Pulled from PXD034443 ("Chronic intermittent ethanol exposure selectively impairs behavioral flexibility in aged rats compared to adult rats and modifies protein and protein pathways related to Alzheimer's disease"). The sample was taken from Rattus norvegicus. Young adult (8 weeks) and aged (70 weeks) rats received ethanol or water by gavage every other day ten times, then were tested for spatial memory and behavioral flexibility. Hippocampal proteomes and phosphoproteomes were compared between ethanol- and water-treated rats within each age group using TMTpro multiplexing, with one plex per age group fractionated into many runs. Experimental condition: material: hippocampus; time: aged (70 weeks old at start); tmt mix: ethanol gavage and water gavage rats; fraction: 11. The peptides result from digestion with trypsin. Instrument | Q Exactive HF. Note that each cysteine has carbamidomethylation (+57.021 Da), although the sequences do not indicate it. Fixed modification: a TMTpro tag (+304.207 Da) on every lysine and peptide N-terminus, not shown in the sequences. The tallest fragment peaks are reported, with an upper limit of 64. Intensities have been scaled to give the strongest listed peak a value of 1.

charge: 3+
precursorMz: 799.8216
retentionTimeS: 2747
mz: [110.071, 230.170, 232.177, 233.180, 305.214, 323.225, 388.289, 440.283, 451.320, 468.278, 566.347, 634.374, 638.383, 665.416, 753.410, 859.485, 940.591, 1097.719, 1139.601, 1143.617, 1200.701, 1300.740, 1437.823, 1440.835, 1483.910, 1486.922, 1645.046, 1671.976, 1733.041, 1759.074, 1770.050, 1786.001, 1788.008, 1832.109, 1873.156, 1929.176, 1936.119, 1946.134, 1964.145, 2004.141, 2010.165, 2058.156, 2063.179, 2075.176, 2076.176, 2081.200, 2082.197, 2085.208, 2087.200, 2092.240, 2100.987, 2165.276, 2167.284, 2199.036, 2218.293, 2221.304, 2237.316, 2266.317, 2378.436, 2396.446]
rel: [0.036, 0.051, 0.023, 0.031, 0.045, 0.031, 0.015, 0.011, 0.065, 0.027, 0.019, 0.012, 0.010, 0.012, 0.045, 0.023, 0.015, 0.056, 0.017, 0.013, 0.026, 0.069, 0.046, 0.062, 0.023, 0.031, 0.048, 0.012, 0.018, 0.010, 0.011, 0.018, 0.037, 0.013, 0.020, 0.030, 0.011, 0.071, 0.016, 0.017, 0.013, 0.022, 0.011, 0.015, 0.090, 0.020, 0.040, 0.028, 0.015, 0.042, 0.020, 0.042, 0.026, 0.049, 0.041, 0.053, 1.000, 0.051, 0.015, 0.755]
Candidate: YGIDKDKVDK (high, 90%)
Modified residues: only the fixed ones
Elemental formula: C84[13C]28H185N17[15N]8O30
Explained intensity: 13%
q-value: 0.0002
Precursor neutral mass: 2396.443 Da
Order not fixed by the main ion series: K5-D6
Fragment assignments:
m/z 305.214: intact tag
m/z 440.283: a1+
m/z 451.320: y1+
m/z 468.278: b1+
m/z 566.347: y2+
m/z 638.383: b3+
m/z 665.416: y3+
m/z 753.410: b4+
m/z 1097.719: y4+
m/z 1300.740: b6+
m/z 1645.046: y6+
m/z 1733.041: b7+
m/z 1832.109: b8+
m/z 1873.156: y8+